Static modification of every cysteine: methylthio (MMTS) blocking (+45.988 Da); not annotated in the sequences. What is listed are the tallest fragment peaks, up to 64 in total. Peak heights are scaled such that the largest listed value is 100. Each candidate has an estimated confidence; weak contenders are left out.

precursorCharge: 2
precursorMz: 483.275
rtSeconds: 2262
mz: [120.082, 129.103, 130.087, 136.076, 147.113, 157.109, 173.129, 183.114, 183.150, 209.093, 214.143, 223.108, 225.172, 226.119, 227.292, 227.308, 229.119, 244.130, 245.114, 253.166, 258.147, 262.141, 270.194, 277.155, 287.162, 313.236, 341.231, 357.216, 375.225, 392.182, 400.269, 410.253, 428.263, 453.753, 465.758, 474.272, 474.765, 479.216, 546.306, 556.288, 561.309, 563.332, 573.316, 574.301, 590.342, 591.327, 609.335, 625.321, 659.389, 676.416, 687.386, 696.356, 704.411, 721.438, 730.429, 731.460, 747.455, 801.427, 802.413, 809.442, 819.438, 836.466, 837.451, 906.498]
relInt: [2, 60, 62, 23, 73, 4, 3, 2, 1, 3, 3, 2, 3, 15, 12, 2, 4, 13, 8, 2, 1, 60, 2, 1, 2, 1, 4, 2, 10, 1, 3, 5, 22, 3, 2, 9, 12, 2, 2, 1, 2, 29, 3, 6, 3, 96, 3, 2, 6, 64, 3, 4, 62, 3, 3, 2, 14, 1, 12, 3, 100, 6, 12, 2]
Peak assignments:
147.113  y(1)+
262.141  y(2)+
375.225  y(3)+
696.356  y(6)+
809.442  y(7)+
270.194  b(2)+
591.327  b(5)+
704.411  b(6)+
819.438  b(7)+
129.103  y(1)-H2O+
130.087  y(1)-NH3+
244.130  y(2)-H2O+
245.114  y(2)-NH3+
357.216  y(3)-H2O+
253.166  b(2)-NH3+
573.316  b(5)-H2O+
574.301  b(5)-NH3+
287.162  b(5)-H2O++
687.386  b(6)-NH3+
801.427  b(7)-H2O+
802.413  b(7)-NH3+
563.332  a(5)+
676.416  a(6)+
474.272  parent-H2O++
474.765  parent-NH3++
229.119  int(LD)
120.082  imm F
Ranking: {"RLSFSLDK": "99%"}
Elemental formula: C43H72N12O13 | Monoisotopic mass: 964.5342 Da | Explained intensity: 80% | Stretches of unproven order: S3-S5

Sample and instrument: Sample from Arabidopsis thaliana. Sample details: strain: Col-0; material: seedlings, 7-day-old; extract: streptavidin pull-down of biotinylated proteins, on-bead trypsin digest. The protease here was trypsin. MS/MS on Orbitrap Exploris 480, fragmentation by HCD.